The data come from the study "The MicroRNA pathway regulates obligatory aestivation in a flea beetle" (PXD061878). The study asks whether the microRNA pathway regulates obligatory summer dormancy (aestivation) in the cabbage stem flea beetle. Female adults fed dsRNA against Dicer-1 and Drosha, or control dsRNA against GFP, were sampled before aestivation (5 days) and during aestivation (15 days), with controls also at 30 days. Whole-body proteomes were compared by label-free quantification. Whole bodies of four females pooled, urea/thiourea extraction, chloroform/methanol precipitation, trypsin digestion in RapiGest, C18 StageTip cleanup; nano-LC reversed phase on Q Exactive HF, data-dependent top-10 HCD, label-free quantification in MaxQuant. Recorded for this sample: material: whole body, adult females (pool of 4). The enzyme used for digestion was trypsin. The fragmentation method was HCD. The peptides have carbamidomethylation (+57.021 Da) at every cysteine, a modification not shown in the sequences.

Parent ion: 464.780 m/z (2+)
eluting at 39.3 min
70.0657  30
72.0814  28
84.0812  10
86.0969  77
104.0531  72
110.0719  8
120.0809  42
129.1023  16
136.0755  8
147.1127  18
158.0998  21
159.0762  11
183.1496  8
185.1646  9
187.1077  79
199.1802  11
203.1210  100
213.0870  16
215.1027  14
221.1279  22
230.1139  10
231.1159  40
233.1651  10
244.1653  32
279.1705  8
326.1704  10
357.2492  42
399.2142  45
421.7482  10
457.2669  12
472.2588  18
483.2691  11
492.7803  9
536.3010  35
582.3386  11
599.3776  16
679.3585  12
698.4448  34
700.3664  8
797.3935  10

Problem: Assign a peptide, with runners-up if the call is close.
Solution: MVVLEPLK
ID confidence: 95%

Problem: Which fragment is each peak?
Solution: 70.0657: P immonium, 72.0814: V immonium, 84.0812: K-17 immonium, 86.0969: L/I immonium, 104.0531: M immonium, 129.1023: y1-18, 147.1127: y1, 203.1210: a2, 231.1159: b2, 357.2492: y3, 599.3776: y5, 698.4448: y6